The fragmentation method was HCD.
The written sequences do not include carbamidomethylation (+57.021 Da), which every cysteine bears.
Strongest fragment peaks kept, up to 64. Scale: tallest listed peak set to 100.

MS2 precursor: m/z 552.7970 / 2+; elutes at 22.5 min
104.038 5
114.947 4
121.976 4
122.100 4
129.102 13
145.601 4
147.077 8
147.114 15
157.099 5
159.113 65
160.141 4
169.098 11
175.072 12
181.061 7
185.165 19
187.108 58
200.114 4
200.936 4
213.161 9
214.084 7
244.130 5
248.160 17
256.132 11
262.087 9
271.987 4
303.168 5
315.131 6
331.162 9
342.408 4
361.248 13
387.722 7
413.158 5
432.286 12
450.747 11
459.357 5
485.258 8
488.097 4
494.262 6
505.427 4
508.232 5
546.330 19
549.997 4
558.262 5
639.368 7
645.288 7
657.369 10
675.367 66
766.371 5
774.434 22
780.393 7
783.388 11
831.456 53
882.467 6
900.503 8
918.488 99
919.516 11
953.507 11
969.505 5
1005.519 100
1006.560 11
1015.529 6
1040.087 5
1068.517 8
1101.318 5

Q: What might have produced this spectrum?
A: VSSGVENALTK - 99%

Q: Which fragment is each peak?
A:
129.102: y1-18
147.077: int(SS-28)
147.114: y1
157.099: int(GV)
159.113: a2
169.098: b2-18
175.072: int(SS)
187.108: b2
244.130: int(SGV)
248.160: y2
256.132: b3-18
303.168: a4
315.131: int(ENA)
331.162: b4
361.248: y3
387.722: y7^2+
432.286: y4
450.747: y9-18^2+
494.262: y10-18^2+
546.330: y5
675.367: y6
774.434: y7
831.456: y8
918.488: y9
1005.519: y10

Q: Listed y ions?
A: y1, y2, y3, y4, y5, y6, y7, y8, y9 and y10.

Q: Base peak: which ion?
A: m/z 1005.519, ion y10, the last 10 residues (SSGVENALTK), charge 1+.

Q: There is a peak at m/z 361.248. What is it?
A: The peak at m/z 361.248 belongs to y3, i.e. the last 3 residues (LTK), charge 1+.